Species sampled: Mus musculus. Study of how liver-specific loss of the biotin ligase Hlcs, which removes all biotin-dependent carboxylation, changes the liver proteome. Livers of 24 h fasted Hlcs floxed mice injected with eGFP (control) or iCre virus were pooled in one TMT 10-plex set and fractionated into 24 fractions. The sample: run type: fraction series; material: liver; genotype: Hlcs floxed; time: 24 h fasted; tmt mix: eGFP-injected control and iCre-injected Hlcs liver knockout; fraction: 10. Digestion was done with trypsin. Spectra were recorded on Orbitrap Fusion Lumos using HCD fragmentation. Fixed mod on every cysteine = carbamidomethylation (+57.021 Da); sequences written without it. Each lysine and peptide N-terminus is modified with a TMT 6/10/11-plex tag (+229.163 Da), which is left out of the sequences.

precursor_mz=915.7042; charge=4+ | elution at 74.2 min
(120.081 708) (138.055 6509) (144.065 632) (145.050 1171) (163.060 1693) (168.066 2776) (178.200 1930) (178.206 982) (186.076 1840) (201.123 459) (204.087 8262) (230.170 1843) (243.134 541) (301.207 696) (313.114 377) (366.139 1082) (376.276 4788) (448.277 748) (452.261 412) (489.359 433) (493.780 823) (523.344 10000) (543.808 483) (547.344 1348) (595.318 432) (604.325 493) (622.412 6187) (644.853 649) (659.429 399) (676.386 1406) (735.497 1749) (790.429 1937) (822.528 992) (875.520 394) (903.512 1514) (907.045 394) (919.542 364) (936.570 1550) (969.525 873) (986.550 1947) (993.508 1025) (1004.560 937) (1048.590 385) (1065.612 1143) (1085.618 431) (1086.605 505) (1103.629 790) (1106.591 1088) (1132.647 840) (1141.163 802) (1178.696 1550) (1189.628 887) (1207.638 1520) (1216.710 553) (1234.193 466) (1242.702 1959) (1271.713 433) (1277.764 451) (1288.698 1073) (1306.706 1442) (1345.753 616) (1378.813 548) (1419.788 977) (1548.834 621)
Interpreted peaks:
y1	376.276
y2	523.344
y3	622.412
y4	735.497
y5	822.528
y6	936.570
y7	1065.612
y8	1178.696
y9	1277.764
y10	1378.813
b1	301.207
b2	448.277
b3	547.344
b4	676.386
b5	790.429
b6	903.512
b7	1004.560
b8	1103.629
b9	1216.710
b10	1345.753
y6-NH3	919.542
y7-NH3	1048.590
b7-H2O	986.550
b8-H2O	1085.618
b8-NH3	1086.605
a6	875.520
HexNAc fragment	138.055
HexNAc fragment	144.065
HexNAc-2H2O	168.066
HexNAc-H2O	186.076
HexNAc	204.087
HexHexNAc	366.139
Y0++	1141.163
Y1++	1242.702
int. TV	201.123
int. LE	243.134
imm F	120.081
cleaved tag	230.170
Best match: AFVEN[Glycan:HexNAc2Hex6]ITVLENSLVFK 90%
Elemental formula: C153[13C]8H261N23[15N]2O69; Mass error: -0.4 ppm; Matched intensity: 76%; Bond coverage: 15 of 15; Precursor neutral mass: 3658.788 Da; Order not shown by the fragments: none